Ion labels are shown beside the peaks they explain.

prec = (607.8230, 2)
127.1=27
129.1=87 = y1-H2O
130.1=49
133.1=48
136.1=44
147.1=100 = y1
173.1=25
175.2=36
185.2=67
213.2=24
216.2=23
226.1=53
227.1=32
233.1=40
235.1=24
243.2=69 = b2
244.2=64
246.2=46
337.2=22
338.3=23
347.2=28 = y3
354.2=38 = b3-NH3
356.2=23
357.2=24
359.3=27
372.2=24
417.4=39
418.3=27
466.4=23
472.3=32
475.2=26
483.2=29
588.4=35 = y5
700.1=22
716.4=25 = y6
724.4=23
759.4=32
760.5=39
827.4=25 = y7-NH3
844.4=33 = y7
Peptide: [+42.0106]-EAKQQAK[+42.0106]EAK
Estimated confidence: 75%
Could also be: EAK[+42.0106]QQAK[+42.0106]EAK [15%]
From protein: Leucine-rich repeat-containing protein 59 (Lrrc59, Q922Q8)
Protein positions: 174-183

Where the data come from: organism=Mus musculus. The sample: material: spinal cord lysate; extract: SDS-PAGE gel slice, in-gel trypsin digest. Analysis was carried out on Orbitrap Fusion Lumos. Fragment m/z values are accurate only to about 0.5.